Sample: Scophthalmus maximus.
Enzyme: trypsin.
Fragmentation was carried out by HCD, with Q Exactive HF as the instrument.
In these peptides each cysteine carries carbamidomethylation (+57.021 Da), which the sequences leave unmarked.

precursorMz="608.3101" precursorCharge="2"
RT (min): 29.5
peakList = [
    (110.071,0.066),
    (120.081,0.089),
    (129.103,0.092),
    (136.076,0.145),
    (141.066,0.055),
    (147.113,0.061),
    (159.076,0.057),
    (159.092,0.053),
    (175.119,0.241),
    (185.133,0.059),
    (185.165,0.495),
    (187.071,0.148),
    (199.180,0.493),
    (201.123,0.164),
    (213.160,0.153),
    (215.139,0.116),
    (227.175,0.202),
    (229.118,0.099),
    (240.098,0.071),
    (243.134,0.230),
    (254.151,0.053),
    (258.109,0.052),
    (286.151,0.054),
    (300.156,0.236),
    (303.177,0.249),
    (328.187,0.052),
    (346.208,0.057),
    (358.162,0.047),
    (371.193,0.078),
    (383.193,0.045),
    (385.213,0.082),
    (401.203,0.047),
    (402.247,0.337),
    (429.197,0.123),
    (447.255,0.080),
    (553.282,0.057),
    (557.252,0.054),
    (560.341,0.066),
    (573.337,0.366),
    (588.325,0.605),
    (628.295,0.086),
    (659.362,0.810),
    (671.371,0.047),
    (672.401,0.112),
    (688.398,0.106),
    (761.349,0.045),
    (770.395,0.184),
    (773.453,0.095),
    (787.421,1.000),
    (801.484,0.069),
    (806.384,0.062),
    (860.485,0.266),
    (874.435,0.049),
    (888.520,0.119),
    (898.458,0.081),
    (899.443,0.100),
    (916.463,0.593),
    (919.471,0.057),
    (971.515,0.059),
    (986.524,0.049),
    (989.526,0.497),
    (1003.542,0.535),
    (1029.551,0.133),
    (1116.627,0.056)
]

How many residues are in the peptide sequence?
Residues: 10.

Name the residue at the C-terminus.
R, that is, arginine.

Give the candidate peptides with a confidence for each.
  ADLEQAWVQR: 99%

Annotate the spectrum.
y1 +R = 175.119; y2 +Q = 303.177; y3 +V = 402.247; y4 +W = 588.325; y5 +A = 659.362; y6 +Q = 787.421; y7 +E = 916.463; y8 +L = 1029.551; b2 +AD = 187.071; b3 +L = 300.156; b4 +E = 429.197; b5 +Q = 557.252; b6 +A = 628.295; y2-17 = 286.151; y6-17 = 770.395; y7-18 = 898.458; y7-17 = 899.443; a2 = 159.076; a4 = 401.203; internal DL-28 = 201.123; internal LE-28 = 215.139; internal DL = 229.118; internal EQ-18 = 240.098; internal LE = 243.134; internal EQ = 258.109; internal DLE = 358.162; internal LEQ = 371.193; imm W = 159.092

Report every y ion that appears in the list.
y1, y2, y3, y4, y5, y6, y7 and y8.

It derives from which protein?
Spectrin alpha chain, non-erythrocytic 1 (F2P81_016416, A0A6A4SL42), residues 1504 to 1513; the same sequence is also encoded elsewhere (other genes: 2).

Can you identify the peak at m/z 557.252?
At m/z 557.252 the ion is b5, which denotes the first 5 residues (ADLEQ), charge 1+.

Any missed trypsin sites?
No missed cleavages.